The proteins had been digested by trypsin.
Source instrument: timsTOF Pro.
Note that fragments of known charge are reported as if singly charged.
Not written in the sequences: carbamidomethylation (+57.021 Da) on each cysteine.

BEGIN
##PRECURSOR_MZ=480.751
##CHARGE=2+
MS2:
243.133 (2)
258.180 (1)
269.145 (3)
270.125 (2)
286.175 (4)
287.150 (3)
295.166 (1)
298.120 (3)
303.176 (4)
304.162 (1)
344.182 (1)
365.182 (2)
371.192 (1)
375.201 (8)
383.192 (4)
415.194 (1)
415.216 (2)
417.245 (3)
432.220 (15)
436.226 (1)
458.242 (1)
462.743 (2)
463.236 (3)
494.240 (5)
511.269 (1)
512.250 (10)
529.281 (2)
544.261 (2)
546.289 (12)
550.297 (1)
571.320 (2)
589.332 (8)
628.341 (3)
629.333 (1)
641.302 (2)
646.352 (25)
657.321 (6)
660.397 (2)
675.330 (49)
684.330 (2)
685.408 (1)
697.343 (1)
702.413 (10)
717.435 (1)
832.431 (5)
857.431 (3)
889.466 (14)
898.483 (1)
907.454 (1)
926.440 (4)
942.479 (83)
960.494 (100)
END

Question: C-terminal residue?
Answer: R = arginine.

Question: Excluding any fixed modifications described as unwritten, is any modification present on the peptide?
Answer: Yes, specifically hydroxyisobutyrylation on K2.

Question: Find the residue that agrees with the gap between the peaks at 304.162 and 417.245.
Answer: Gap of 113.083 observed, consistent with residue mass 113.084 for leucine or isoleucine (L/I).

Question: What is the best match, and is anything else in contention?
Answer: {"AK[hydroxyisobutyryl]EELER": 0.90}

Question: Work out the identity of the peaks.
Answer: 258.180 = a2, 269.145 = b2-NH3, 286.175 = b2, 304.162 = y2, 415.216 = b3, 417.245 = y3, 436.226 = y6-H2O++, 544.261 = b4, 546.289 = y4, 657.321 = y5-H2O, 675.330 = y5, 889.466 = y6, 960.494 = precursor

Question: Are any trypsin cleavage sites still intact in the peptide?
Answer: No, none.

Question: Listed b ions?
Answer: b2, b3 and b4.